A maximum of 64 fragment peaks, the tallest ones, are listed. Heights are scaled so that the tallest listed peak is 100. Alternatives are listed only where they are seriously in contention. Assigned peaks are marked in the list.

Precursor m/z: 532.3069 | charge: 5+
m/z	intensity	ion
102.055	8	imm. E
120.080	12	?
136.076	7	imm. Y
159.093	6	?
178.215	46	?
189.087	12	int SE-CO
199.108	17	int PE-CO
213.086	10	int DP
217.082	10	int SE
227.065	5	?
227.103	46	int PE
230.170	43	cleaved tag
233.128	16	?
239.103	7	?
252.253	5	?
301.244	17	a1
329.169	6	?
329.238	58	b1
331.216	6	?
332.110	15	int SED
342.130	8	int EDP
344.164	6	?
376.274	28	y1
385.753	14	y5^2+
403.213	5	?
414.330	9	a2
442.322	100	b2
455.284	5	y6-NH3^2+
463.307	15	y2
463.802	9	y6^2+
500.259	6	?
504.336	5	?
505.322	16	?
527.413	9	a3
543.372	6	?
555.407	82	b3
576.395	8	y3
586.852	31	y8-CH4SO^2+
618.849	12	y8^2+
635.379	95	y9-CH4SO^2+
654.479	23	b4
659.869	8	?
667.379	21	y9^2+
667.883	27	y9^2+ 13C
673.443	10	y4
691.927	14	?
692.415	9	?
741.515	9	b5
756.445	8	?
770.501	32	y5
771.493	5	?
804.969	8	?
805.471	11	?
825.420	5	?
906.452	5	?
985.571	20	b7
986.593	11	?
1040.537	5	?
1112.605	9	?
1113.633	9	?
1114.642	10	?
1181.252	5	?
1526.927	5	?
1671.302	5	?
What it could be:
#1 [+229.1629]-VLIVSEDPELPYM[+15.9949]RPPLSK[+229.1629] | very high, 99%
PTMs: a TMT 6/10/11-plex tag on the N-terminus, oxidation on M13 and a TMT 6/10/11-plex tag on K19
Molecular formula: C116[13C]8H203N25[15N]2O34S
Precursor mass error: +2.5 ppm
Matched intensity: 74%
Cleavages seen: 14 of 18
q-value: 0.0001
Protein: Apoptosis-inducing factor 1, mitochondrial (Aifm1, Q9Z0X1)
Species: Mus musculus
Measured neutral mass: 2656.498 Da
Order taken from the database: E6-D7, P8-L10, Y12-M13

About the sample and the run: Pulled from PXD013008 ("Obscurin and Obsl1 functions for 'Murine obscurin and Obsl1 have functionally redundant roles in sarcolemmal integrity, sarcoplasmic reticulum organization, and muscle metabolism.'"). The sample comes from Mus musculus. Sample conditions: run type: fraction series; material: tibialis anterior muscle. The peptides result from digestion with trypsin. Recorded with HCD fragmentation (instrument: LTQ Orbitrap Elite).